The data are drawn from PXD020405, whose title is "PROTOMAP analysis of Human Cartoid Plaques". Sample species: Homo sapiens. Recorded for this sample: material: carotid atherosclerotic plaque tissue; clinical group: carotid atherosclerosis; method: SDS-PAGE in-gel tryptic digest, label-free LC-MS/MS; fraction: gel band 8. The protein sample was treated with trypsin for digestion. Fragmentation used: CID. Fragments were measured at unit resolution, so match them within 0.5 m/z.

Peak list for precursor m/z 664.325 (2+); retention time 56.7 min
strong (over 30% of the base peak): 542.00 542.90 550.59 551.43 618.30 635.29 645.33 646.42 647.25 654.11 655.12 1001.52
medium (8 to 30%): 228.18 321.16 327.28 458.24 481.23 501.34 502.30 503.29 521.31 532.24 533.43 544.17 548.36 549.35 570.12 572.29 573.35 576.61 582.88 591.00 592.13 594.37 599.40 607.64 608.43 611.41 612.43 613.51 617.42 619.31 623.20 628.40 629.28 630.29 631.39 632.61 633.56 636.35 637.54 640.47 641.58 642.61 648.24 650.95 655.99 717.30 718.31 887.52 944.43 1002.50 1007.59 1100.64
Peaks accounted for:
550.59: y11++
1001.52: y10
717.30: y6
1002.50: y10 M+1
573.35: y4
944.43: y9
630.29: y5
458.24: y3
594.37: b7-NH3
1100.64: y11
501.34: y10++
718.31: y6 M+1
228.18: b2
1007.59: b11
887.52: y8
321.16: y2
481.23: b6-NH3
611.41: b7
327.28: b3
Hits:
1. INVGGGLSGDHC(pam)K (prob. 0.90)
Explained intensity: 26%
Cleavages seen: 9 of 12
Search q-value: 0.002
Neutral mass: 1326.635 Da